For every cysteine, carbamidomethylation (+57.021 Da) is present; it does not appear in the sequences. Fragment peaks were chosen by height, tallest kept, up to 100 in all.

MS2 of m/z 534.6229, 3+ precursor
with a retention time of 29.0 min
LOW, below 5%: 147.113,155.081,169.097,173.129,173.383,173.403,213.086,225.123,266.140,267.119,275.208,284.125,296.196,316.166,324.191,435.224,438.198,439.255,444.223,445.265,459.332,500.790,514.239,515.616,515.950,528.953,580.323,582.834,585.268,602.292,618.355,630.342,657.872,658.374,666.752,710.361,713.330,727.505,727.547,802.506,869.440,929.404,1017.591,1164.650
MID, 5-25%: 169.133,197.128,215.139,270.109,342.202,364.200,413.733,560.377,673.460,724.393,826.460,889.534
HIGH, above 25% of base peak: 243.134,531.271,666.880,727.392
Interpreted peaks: y1 = 147.113, b2 = 155.081, b3 = 270.109, y2 = 275.208, int DPA = 284.125, int PAF = 316.166, b5 = 438.198, int PAFQ = 444.223, y8++ = 445.265, y4 = 459.332, y9-NH3++ = 500.790, y14+++ = 515.616, y14+++ 13C = 515.950, p-NH3+++ = 528.953, y5 = 560.377, y10++ = 582.834, b6 = 585.268, y11++ = 618.355, y12-H2O++ = 657.872, y12-NH3++ = 658.374, y12++ = 666.880, y6 = 673.460, b7 = 713.330, y13++ = 724.393, y7 = 802.506, y8 = 889.534, b9 = 929.404, y9 = 1017.591, y10 = 1164.650
ID: GPDPAFQSEITALKK 99%
Elemental formula: C72H116N18O23; Share of listed intensity explained: 33%; Backbone bonds with an ion: 13 of 14; Protein: ATP-dependent zinc metalloprotease FtsH (ftsH1, A0A0D8FZ00); Protein positions: 115-129; Observed mass: 1600.847 Da

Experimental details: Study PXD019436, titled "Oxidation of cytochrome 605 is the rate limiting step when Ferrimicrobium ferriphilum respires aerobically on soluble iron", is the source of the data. Organism: Ferrimicrobium acidiphilum DSM 19497. Sample conditions: run type: fraction series; strain: DSM 19497; material: cells; fraction: basic reverse phase fraction 08. Digested with trypsin. MS/MS on Orbitrap Fusion, fragmentation by HCD.